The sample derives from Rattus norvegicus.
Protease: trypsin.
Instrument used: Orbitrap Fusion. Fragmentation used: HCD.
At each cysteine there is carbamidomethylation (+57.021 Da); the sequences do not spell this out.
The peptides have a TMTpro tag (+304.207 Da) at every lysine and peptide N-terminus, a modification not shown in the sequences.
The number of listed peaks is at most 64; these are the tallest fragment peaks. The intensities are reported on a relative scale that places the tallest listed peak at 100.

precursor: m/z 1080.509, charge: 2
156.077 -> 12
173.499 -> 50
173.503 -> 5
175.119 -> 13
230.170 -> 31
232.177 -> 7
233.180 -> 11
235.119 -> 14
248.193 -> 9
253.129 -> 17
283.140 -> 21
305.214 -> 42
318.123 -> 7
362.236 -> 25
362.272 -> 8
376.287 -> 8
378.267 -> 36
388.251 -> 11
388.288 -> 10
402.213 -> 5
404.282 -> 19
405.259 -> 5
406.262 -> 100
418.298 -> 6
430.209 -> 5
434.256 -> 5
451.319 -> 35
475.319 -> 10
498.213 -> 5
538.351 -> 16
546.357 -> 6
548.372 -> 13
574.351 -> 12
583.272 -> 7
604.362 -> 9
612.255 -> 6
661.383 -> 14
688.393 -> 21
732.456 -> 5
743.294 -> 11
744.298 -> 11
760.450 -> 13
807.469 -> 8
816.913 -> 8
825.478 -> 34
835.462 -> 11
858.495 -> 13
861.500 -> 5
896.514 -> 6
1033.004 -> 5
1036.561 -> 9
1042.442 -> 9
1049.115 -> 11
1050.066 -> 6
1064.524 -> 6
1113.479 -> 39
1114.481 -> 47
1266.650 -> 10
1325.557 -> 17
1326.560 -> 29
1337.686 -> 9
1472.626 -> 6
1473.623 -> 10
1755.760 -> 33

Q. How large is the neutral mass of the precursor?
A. The neutral mass is 2159.003 Da, from (m/z − 1.00728) × 2.

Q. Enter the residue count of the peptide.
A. It contains 16 residues.

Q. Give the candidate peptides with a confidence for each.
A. TPANFPDAGLEMNYCR - high

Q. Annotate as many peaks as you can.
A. {"175.119": "y1", "498.213": "y3", "612.255": "y4", "743.294": "y5", "1042.442": "y8", "1113.479": "y9", "1325.557": "y11", "1472.626": "y12", "406.262": "b1", "574.351": "b3", "688.393": "b4", "835.462": "b5", "318.123": "y2-NH3", "378.267": "a1", "475.319": "a2", "546.357": "a3", "807.469": "a5", "283.140": "internal-PAN", "430.209": "internal-PANF", "583.272": "internal-PDAGLE", "305.214": "whole tag", "1114.481": "y9 iso1", "1473.623": "y12 iso1"}

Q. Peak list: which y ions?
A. y1, y3, y4, y5, y8, y9, y11 and y12.

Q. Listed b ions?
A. b1, b3, b4 and b5.

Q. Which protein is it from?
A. Plasminogen (Plg, Q01177), residues 411 to 426.

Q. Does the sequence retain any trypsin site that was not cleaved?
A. Zero missed sites.